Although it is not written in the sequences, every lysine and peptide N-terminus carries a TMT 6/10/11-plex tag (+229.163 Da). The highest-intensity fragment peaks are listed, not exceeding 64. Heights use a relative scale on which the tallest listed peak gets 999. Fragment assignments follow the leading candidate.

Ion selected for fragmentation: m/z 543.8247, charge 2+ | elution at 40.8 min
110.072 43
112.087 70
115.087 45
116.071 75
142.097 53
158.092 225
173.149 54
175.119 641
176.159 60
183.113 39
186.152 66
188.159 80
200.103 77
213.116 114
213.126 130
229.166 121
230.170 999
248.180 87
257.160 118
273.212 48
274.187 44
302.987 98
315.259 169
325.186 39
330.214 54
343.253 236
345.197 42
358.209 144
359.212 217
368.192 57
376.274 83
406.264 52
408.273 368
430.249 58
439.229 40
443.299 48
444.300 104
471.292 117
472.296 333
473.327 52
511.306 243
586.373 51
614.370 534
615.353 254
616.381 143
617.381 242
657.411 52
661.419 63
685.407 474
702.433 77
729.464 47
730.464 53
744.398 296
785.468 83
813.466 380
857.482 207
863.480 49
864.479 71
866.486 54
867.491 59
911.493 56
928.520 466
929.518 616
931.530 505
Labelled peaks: imm R-NH3 (112.087); y1-NH3 (158.092); y1 (175.119); whole tag (230.170); y2-NH3 (257.160); y2 (274.187); a1 (315.259); b1 (343.253); a2 (444.300); b2 (472.296); a4 (586.373); b4 (614.370); y6 (615.353); a5 (657.411); b5 (685.407); y7 (744.398); a6 (785.468); b6 (813.466)
Call: LEAAAQVR
How sure: 0.99
Alternative assignments: none close
Modifications: only the fixed ones | Precursor error: -4.4 ppm | Share of listed intensity explained: 48% | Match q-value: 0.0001 | Organism: Equus caballus | Measured neutral mass: 1085.635 Da | Residues the ladder does not order: none

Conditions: The sample under study is from Equus caballus. Sample conditions: strain: Warmblood; material: gluteus medius muscle; mixed groups: myofibrillar myopathy and control horses in one TMT10 set; extract: RIPA buffer protein extract, tryptic peptides. Enzyme: trypsin. The data come from Q Exactive HF.